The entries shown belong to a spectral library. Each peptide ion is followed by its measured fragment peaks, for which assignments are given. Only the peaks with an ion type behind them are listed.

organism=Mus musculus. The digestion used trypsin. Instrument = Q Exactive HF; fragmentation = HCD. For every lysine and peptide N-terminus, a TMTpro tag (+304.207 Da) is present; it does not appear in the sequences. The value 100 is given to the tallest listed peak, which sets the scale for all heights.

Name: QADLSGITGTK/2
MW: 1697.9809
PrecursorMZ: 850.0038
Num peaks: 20
305.215 19 cleaved tag
405.279 18 a1
433.275 53 b1
451.322 50 y1
504.313 19 b2
552.371 17 y2
609.392 40 y3
619.340 100 b3
710.440 59 y4
732.426 32 b4
819.458 17 b5
823.530 7 y5
876.479 43 b6
880.547 18 y6
961.569 16 a7
967.579 26 y7
989.564 33 b7
1072.594 5 b8-H2O
1080.663 20 y8
1266.721 5 y10
Assignment confidence: very strong, 99%

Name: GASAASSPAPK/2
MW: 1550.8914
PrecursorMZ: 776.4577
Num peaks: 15
305.216 6 cleaved tag
362.238 6 b1
433.275 8 b2
451.323 14 y1
520.308 15 b3
548.376 100 y2
591.348 14 b4
662.385 22 b5
716.466 36 y4
749.416 14 b6
818.437 17 b7-H2O
836.449 21 b7
890.534 4 y6
976.544 7 a9
1004.539 16 b9
Assignment confidence: very strong, 99%

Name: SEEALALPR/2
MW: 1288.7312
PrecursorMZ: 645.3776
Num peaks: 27
112.088 16 imm R-NH3
158.093 10 y1-NH3
175.120 34 y1
255.146 79 y2-NH3
256.167 6 int(ALA)
272.173 73 y2
305.215 6 cleaved tag
330.131 7 int(EEA)
368.231 14 y3-NH3
385.258 20 y3
392.248 10 b1
443.216 6 int(EEAL)
456.295 14 y4
521.292 12 b2
569.380 9 y5
622.341 6 a3
636.372 5 precursor-H2O^2+
640.418 67 y6
650.336 41 b3
693.378 7 a4
721.373 100 b4
769.461 39 y7
806.463 5 a5
834.458 65 b5
898.504 12 y8
905.495 80 b6
1018.580 14 b7
Assignment confidence: very strong, 99%

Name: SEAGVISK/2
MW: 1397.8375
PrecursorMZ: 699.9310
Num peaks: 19
305.215 28 cleaved tag
392.248 25 b1
451.323 23 y1
493.296 7 a2
521.291 30 b2
538.355 60 y2
564.335 5 a3
592.330 22 b3
649.352 54 b4
651.441 53 y3
720.426 42 a5
748.421 100 b5
750.510 6 y4
807.531 17 y5
861.507 50 b6
878.569 16 y6
948.540 6 b7
989.604 4 y7-H2O
1007.612 6 y7
Assignment confidence: very strong, 99%